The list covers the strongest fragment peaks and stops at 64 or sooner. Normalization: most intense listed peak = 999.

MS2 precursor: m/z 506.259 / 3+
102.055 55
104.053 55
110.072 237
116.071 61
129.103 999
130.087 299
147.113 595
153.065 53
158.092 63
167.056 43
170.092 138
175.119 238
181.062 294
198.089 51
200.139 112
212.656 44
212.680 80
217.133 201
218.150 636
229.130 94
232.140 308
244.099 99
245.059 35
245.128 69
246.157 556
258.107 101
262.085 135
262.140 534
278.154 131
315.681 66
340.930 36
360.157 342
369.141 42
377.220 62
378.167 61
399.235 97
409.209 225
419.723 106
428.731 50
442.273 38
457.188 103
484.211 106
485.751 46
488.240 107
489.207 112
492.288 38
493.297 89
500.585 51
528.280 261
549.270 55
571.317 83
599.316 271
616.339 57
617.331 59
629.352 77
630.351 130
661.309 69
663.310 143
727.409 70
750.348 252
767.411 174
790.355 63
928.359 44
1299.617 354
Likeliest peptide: RLEEAKENE(me)ADAK - 50%; RLEEAKENEAD(me)AK - 35%
The peaks do not settle the modification site.
From protein: Trigger factor (tig, P80698); Position in protein: 275-287; Measured neutral mass: 1515.755 Da
Peak annotations for the first candidate:
mz,ion
102.055,immonium E
129.103,y1-H2O
130.087,y1-NH3
147.113,y1
200.139,y2-H2O
218.150,y2
258.107,internal ADA
399.235,b3
419.723,b7-H2O^2
428.731,b7^2
485.751,b8^2
500.585,parent-NH3^3
528.280,b4
571.317,a5
599.316,b5
661.309,y6
727.409,b6
790.355,y7
1299.617,b11

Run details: This one is from Bacillus subtilis subsp. subtilis str. 168. Conditions of this sample: strain: 168. Cleavage enzyme: trypsin. MS/MS acquired on Q Exactive.